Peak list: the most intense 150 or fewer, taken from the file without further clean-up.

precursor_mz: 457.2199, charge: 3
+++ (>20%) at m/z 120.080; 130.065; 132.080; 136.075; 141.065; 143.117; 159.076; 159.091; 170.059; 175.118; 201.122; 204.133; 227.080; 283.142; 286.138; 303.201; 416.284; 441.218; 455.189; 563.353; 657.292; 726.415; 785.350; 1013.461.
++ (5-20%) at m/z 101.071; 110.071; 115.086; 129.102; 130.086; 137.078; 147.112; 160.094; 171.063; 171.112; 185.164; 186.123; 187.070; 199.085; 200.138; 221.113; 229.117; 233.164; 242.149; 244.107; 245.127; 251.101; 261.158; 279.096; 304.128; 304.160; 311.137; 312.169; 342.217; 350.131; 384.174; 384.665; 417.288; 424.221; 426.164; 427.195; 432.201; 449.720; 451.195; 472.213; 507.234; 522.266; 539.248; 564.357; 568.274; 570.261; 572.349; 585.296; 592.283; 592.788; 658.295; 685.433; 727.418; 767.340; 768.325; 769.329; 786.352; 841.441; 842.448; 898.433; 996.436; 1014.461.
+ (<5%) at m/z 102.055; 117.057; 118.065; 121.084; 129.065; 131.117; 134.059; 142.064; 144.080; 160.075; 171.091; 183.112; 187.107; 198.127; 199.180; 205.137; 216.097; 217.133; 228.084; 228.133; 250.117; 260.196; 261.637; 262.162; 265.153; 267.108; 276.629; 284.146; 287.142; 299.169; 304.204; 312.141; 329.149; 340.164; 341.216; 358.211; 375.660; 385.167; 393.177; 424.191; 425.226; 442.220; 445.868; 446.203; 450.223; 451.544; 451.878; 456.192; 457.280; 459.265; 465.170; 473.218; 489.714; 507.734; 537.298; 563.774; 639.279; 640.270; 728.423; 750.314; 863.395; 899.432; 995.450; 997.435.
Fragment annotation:
m/z 101.071: immonium Q
m/z 102.055: immonium E
m/z 110.071: immonium H
m/z 159.091: immonium W
m/z 160.094: immonium W 13C
m/z 175.118: y1
m/z 221.113: y3++
m/z 244.107: b2
m/z 276.629: y4-H2O++
m/z 286.138: GLD internal
m/z 287.142: GLD internal 13C
m/z 304.160: y2
m/z 329.149: y5++
m/z 384.174: y6-H2O++
m/z 384.665: y6-NH3++
m/z 385.167: y6-NH3++ 13C
m/z 393.177: y6++
m/z 424.191: y3-NH3
m/z 441.218: y3
m/z 442.220: y3 13C
m/z 449.720: y7++
m/z 450.223: y7++ 13C
m/z 451.544: parent-NH3+++
m/z 451.878: parent-NH3+++ 13C
m/z 472.213: b4
m/z 473.218: b4 13C
m/z 507.234: y8++
m/z 507.734: y8++ 13C
m/z 563.774: y9++
m/z 570.261: y4
m/z 585.296: b5
m/z 592.283: y10++
m/z 592.788: y10++ 13C
m/z 639.279: y5-H2O
m/z 640.270: y5-NH3
m/z 657.292: y5
m/z 658.295: y5 13C
m/z 767.340: y6-H2O
m/z 768.325: y6-NH3
m/z 769.329: y6-NH3 13C
m/z 785.350: y6
m/z 786.352: y6 13C
m/z 898.433: y7
m/z 899.432: y7 13C
m/z 995.450: y8-H2O
m/z 996.436: y8-NH3
m/z 997.435: y8-NH3 13C
m/z 1013.461: y8
m/z 1014.461: y8 13C
Best match: WGLDLQSEHER (prob. 99%)
PTMs: none | Molecular formula: C59H88N18O20 | Monoisotopic mass: 1368.6422 Da | Error: -3.2 ppm | Bond coverage: 10 of 10 | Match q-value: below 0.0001 | Precursor neutral mass: 1368.638 Da | Residues the ladder does not order: none
Another precursor seems to contribute: ADYFLVGK/2 at m/z 456.74, with y1 147.112, b2 187.070, y2 204.133, y3 303.201, b3 350.131, y4 416.284, y5 563.353, y6 726.415, y7 841.441

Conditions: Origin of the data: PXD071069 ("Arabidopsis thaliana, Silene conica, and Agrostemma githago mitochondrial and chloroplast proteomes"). The study asks how loss of mitochondrial tRNA and ribosomal protein genes has reshaped the mitochondrial translation machinery, by comparing proteomes of purified mitochondria, purified chloroplasts and total leaf tissue across flowering plants with different mitochondrial gene content. Two biological replicates were taken per species and sample type. This subset holds the Arabidopsis thaliana purified chloroplast replicates. Conditions of this sample: organism: Arabidopsis thaliana; strain: Col-0; material: purified chloroplasts from rosette leaves; time: about 9 weeks after sowing; medium: potting mix, short day (10 h light); extract: PreOmics iST lysis, S-trap tryptic digest. Cleavage enzyme: trypsin. Fragment spectra were generated by HCD and measured on Q Exactive HF.